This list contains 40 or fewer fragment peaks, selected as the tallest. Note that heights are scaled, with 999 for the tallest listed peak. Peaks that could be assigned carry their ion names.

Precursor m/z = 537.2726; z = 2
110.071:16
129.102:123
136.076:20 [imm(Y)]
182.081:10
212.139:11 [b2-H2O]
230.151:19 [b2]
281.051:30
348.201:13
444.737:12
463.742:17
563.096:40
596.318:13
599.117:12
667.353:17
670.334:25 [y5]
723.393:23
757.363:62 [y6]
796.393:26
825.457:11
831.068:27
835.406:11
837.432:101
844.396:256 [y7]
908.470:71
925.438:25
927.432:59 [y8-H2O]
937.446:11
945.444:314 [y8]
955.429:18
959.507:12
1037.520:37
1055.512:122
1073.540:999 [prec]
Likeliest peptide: KTSSGQRYF (very high)
Molecular formula: C47H72N14O15; Theoretical neutral mass: 1072.5302 Da; Precursor mass error: +0.5 ppm; Protein: Transcriptional coactivator YAP1 (YAP1, P46937); Protein positions: 181-189

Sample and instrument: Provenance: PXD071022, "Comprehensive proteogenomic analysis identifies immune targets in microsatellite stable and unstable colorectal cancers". The sample is from Homo sapiens. Recorded for this sample: material: primary tumor tissue (colon); clinical group: colorectal adenocarcinoma; extract: HLA class I peptides (W6/32 immunoprecipitation). Digestion enzyme: none used. Recorded on Orbitrap Ascend.